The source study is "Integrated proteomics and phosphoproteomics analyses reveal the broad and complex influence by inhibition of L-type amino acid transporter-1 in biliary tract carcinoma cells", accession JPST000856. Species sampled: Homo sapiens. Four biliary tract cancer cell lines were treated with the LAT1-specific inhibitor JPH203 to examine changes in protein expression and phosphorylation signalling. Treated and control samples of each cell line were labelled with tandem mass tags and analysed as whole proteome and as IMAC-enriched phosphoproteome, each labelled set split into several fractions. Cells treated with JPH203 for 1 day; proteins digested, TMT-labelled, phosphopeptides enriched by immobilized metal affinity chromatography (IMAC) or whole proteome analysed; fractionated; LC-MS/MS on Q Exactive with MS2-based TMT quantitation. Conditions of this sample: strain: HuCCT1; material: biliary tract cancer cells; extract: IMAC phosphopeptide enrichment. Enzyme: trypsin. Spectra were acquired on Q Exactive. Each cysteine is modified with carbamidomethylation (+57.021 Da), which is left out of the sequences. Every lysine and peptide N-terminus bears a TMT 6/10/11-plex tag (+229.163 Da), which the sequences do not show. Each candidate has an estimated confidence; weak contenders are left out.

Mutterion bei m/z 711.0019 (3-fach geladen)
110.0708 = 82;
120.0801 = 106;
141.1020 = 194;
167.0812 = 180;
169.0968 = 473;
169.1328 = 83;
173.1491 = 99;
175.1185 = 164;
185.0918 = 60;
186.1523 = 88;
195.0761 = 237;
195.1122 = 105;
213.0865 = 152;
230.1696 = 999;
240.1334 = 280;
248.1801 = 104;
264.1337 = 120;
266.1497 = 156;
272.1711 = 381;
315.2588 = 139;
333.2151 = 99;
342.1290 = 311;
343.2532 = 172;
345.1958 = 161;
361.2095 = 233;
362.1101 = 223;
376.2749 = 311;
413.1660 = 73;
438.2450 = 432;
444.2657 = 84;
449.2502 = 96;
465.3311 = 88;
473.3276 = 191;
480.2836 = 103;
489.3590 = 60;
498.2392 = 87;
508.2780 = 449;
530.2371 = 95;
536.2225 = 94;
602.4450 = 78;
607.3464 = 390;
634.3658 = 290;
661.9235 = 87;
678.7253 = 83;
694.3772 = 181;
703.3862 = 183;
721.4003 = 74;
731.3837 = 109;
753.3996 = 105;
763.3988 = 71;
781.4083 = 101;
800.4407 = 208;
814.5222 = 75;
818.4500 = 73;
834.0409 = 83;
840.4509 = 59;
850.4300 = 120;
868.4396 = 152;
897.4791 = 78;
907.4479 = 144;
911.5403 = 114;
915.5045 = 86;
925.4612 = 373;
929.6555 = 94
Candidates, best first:
#1 MFVSSSGLPPS[Phospho]PVPS[Phospho]PR [good, 95%]
Modifications: phosphorylation on S11 and phosphorylation on S15; Chemical formula: C86[13C]4H146N21[15N]O31P2S; Mass error: +0.6 ppm; Matched intensity: 48%; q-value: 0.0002; From protein: PABIR family member 2 (PABIR2, Q7Z309)
Matched peaks:
| m/z | ion |
|---|---|
| 120.0801 | F immonium |
| 175.1185 | y1 |
| 230.1696 | cleaved tag |
| 272.1711 | y2 |
| 333.2151 | a1 |
| 361.2095 | b1 |
| 362.1101 | int PPS[Phospho] |
| 438.2450 | y4-H3PO4 |
| 480.2836 | a2 |
| 498.2392 | y9-H3PO4^2 |
| 508.2780 | b2 |
| 536.2225 | y4 |
| 607.3464 | b3 |
| 634.3658 | y6-H3PO4 |
| 694.3772 | b4 |
| 763.3988 | b5-H2O |
| 781.4083 | b5 |
| 840.4509 | a6 |
| 850.4300 | b6-H2O |
| 868.4396 | b6 |
| 907.4479 | b7-H2O |
| 925.4612 | b7 |